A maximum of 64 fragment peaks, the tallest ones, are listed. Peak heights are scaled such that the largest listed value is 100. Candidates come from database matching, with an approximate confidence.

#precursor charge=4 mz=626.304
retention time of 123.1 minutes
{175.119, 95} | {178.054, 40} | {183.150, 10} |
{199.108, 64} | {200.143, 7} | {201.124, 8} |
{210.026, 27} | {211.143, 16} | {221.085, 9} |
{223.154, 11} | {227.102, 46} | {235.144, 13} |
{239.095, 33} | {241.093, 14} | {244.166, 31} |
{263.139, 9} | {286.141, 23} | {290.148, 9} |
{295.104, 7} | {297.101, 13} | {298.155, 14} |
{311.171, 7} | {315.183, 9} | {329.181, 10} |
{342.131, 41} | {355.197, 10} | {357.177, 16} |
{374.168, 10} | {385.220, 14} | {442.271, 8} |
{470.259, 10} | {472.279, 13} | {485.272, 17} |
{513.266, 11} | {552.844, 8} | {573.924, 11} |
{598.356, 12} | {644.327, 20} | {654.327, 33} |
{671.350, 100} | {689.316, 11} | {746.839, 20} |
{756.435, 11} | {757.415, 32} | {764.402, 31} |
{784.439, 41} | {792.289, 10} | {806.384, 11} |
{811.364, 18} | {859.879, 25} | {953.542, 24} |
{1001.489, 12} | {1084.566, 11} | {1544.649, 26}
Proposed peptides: {"WKADGLLPEDYVYEDRVYDR": "90%"}
PTMs: none | Chemical formula: C114H164N28O36 | Calculated mass: 2501.1863 Da | Explained intensity: 42% | Cleavages seen: 9 of 19 | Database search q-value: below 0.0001 | Protein match: Uncharacterized protein (LtaPh_3007200, A0A640KLP6) | Location: 347-366 | Protein's organism: Leishmania tarentolae
Ion assignments:
y1	175.119
internal-DGL	286.141
y2	290.148
b2-NH3	298.155
b2	315.183
internal-PED	342.131
internal-ADGL	357.177
b6-NH3	654.327
b6	671.350
y10++	689.316
y11++	746.839
b7	784.439
y6-NH3	806.384
y12++	811.364
y13++	859.879
y16++	1001.489

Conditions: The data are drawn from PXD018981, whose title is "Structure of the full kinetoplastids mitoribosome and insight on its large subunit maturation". The study covers Leishmania tarentolae and Trypanosoma cruzi cruzi. Peptides were generated by digestion with trypsin. MS/MS acquired on Q Exactive.